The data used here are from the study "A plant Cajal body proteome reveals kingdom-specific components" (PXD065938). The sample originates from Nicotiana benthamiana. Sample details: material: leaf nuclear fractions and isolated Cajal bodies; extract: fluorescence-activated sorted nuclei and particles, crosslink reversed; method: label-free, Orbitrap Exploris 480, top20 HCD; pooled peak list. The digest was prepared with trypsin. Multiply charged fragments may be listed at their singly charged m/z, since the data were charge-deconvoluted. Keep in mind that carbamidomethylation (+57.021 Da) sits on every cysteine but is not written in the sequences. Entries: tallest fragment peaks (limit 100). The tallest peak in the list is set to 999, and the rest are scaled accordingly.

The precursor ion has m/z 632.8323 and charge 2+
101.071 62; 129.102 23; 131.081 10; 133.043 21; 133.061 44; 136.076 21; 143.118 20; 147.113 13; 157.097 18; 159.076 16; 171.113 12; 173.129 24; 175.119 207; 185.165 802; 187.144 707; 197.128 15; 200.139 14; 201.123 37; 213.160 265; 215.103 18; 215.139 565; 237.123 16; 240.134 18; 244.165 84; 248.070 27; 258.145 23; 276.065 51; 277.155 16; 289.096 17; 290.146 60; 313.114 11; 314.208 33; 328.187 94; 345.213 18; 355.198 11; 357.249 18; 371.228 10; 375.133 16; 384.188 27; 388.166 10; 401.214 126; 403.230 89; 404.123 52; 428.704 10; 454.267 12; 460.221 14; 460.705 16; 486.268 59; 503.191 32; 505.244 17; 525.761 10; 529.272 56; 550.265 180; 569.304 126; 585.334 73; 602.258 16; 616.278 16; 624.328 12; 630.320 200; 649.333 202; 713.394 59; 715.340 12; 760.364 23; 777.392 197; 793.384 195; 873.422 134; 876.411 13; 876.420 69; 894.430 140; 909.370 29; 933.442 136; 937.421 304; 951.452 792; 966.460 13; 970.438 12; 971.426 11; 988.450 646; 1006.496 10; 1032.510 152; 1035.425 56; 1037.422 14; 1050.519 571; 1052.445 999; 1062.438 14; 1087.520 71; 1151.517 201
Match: TLVGTYTQPER
Confidence in the match: very strong, 99%
PTMs: none
Elemental formula: C55H89N15O19
Share of listed intensity explained: 55%
Backbone bonds with an ion: 8 of 10
Neutral mass: 1263.650 Da
Order not shown by the fragments: T1-L2, P9-E10
Peak identities: int(LV-CO) = 185.165 | y8 = 951.452 | a2 = 187.144 | y9 = 1050.519 | b2 = 215.139 | int(LV) = 213.160 | y1 = 175.119 | y5 = 630.320 | y6 = 793.384 | y9-H2O = 1032.510 | y7 = 894.430 | y8-H2O = 933.442 | y3 = 401.214 | y7-H2O = 876.420 | imm Q = 101.071 | y4 = 529.272 | b3 = 314.208 | y3-NH3 = 384.188 | int(VG-CO) = 129.102 | int(VGT) = 258.145 | imm Y = 136.076 | int(VGT-H2O) = 240.134 | int(VG) = 157.097 | int(GT) = 159.076 | b2-H2O = 197.128 | b5-H2O = 454.267 | b4 = 371.228 | int(GT-CO) = 131.081 | y9 2+ = 525.761